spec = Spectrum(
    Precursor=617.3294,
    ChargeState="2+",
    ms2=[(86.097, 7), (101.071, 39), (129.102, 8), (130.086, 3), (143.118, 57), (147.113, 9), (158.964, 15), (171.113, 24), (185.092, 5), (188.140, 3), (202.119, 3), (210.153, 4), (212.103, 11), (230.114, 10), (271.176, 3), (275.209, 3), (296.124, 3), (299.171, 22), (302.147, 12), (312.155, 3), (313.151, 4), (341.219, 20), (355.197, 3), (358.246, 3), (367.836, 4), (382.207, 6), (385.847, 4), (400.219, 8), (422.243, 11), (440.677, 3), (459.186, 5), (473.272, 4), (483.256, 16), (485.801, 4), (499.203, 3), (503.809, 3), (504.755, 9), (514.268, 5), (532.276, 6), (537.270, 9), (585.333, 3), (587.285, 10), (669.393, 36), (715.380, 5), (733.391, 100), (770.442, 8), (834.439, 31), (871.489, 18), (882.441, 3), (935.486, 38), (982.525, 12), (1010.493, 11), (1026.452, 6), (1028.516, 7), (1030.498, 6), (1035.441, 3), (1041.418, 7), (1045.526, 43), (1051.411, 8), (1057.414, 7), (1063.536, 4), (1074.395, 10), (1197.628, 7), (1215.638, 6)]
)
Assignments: 86.097 = imm L/I | 101.071 = imm Q | 129.102 = y1-H2O | 130.086 = y1-NH3 | 143.118 = a2 | 147.113 = y1 | 171.113 = b2 | 202.119 = int(QT-CO) | 212.103 = int(QT-H2O) | 230.114 = int(QT) | 271.176 = a3 | 275.209 = y2 | 299.171 = b3 | 312.155 = int(PVD) | 358.246 = y3-CH4SO | 382.207 = b4-H2O | 400.219 = b4 | 422.243 = y3 | 473.272 = y4-CH4SO | 483.256 = b5-H2O | 532.276 = y9++ | 537.270 = y4 | 585.333 = parent-CH4SO++ | 587.285 = int(PVDM(+15.99)K) | 669.393 = y6-CH4SO | 715.380 = y6-H2O | 733.391 = y6 | 770.442 = y7-CH4SO | 834.439 = y7 | 871.489 = y8-CH4SO | 935.486 = y8 | 1045.526 = y9-H2O | 1063.536 = y9
What it could be:
1. GIQTTPVDM(+15.99)KK, 0.99
Chemical formula: C52H92N14O18S
Calculated monoisotopic mass: 1232.6435 Da
Matched intensity: 73%
Taxon: Nitrososphaera viennensis
Precursor neutral mass: 1232.644 Da
Residues the ladder does not order: G1-I2, P6-V7

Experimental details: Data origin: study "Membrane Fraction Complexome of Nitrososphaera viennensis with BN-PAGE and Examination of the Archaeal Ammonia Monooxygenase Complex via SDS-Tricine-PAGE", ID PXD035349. This one is from Nitrososphaera viennensis EN76. The protease here was trypsin. The mass spectrometer used for acquisition was Q Exactive HF. Note that fragments of known charge are reported as if singly charged.